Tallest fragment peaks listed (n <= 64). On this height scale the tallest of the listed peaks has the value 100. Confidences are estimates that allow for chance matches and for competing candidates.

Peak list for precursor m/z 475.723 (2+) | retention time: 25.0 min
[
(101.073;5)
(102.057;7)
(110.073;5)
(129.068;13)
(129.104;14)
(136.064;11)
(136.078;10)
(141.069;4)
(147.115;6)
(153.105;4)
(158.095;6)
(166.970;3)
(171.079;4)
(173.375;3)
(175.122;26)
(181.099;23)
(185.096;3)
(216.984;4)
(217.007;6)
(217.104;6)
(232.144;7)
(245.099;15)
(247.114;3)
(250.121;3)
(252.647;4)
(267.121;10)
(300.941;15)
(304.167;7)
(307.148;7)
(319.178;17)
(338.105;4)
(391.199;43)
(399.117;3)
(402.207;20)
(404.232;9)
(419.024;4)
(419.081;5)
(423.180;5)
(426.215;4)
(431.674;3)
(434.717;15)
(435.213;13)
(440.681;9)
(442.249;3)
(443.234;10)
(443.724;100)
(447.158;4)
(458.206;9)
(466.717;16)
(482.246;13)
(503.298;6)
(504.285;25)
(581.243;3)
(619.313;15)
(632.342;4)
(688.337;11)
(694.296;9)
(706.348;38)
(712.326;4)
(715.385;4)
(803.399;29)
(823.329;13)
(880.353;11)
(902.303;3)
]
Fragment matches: immonium E = 102.057 | y1-NH3 = 158.095 | y1 = 175.122 | b2-CH4SO = 181.099 | a2 = 217.104 | b2 = 245.099 | y4++ = 252.647 | y2 = 304.167 | y3 = 391.199 | y7++ = 402.207 | prec-CH4SO++ = 443.724 | b4 = 447.158 | prec-H2O++ = 466.717 | y4 = 504.285 | y5 = 619.313 | y6-H2O = 688.337 | y6 = 706.348 | b7-CH4SO = 712.326 | y7 = 803.399
Peptide: M(ox)PSDISER
Reliability: 99%
Molecular formula: C37H63N11O16S
Calculated monoisotopic mass: 949.4175 Da
Explained intensity: 55%
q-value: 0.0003
Species: Brochothrix thermosphacta
Neutral mass: 949.431 Da

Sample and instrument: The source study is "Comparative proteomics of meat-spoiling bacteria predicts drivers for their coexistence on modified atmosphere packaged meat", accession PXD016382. Experimental condition: material: bacterial cells; medium: meat simulation medium; time: exponential growth phase. Digestion: trypsin. The instrument in this experiment was Q Exactive HF-X; ions were fragmented by HCD.